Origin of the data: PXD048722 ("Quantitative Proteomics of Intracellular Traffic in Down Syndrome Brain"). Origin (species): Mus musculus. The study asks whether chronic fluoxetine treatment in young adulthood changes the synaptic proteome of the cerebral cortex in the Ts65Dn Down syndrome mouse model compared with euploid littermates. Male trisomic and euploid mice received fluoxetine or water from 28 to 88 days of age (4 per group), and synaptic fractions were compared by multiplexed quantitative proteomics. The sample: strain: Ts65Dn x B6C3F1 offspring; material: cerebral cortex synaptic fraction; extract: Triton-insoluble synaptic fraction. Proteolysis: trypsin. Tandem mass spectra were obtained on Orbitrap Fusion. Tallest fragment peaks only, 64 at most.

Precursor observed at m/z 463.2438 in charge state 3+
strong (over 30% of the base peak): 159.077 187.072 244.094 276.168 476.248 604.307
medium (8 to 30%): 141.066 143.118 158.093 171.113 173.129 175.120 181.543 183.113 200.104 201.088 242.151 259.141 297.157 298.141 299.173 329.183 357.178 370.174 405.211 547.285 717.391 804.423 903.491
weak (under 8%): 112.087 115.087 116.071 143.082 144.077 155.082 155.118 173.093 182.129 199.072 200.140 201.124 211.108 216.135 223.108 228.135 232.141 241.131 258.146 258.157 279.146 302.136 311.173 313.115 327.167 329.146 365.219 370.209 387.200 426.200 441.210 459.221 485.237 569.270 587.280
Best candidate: DAGLQVSLGAAETR
How sure: confident
Modified residues: none
Chemical formula: C57H98N18O22
Precursor mass error: -0.5 ppm
Explained intensity: 84%
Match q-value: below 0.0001
Source protein: G protein-regulated inducer of neurite outgrowth 1 (Gprin1, Q3UNH4)
Protein positions: 774-787
Species: Mus musculus
Measured neutral mass: 1386.710 Da
Explained peaks:
* 112.087 = imm. R-NH3
* 115.087 = internal-AA-CO
* 143.082 = internal-AA
* 143.118 = internal-GL-CO
* 158.093 = y1-NH3
* 159.077 = a2
* 171.113 = internal-GL
* 173.093 = internal-AE-CO
* 173.129 = internal-SL-CO
* 175.120 = y1
* 183.113 = internal-SL-H2O
* 187.072 = b2
* 200.104 = internal-GAA
* 200.140 = internal-QV-CO
* 201.088 = internal-AE
* 201.124 = internal-SL
* 228.135 = internal-QV
* 242.151 = internal-LQ
* 244.094 = b3
* 258.146 = internal-SLG
* 258.157 = y2-H2O
* 259.141 = y2-NH3
* 276.168 = y2
* 299.173 = internal-GLQ
* 302.136 = internal-AET
* 329.146 = internal-GAAE
* 329.183 = a4
* 357.178 = b4
* 370.209 = internal-AGLQ
* 387.200 = y3-H2O
* 405.211 = y3
* 459.221 = y4-NH3
* 476.248 = y4
* 485.237 = b5
* 547.285 = y5
* 587.280 = y6-NH3
* 604.307 = y6
* 717.391 = y7
* 804.423 = y8
* 903.491 = y9